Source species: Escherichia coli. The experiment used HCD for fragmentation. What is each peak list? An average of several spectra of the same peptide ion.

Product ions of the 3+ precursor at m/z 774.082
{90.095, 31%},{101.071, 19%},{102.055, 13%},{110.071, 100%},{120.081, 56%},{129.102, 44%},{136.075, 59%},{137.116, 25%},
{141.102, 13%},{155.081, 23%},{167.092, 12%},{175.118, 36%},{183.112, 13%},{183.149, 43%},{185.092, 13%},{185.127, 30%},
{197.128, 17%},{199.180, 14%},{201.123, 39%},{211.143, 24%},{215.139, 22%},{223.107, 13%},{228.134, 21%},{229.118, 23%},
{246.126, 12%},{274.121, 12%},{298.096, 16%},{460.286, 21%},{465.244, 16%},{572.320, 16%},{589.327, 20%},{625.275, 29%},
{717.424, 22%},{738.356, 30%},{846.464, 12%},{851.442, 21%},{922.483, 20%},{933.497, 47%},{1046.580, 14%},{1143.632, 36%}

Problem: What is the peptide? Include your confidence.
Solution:
* DIVHC[Carbamidomethyl]LIAPGTPLSEKEVSVR (confidence 99%)

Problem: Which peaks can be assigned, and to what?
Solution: 110.07 (Imm-H); 933.50 (y8); 183.15 (int PL-CO); 201.12 (a2); 175.12 (y1); 1143.63 (y10); 738.36 (b6); 185.13 (int IA); 625.28 (b5); 211.14 (int PL); 155.08 (int PG); 229.12 (b2); 717.42 (y6); 851.44 (b7); 460.29 (y4); 922.48 (b8); 589.33 (y5); 298.10 (int HC[Carbamidomethyl]); 465.24 (b4); 572.32 (y10++); 1046.58 (y9); 102.06 (Imm-E); 846.46 (y7); 246.13 (int C[Carbamidomethyl]L-CO); 274.12 (int C[Carbamidomethyl]L)

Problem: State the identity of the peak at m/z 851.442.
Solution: The peak at m/z 851.442 belongs to b7, i.e. the first 7 residues (DIVHCLI), charge 1+.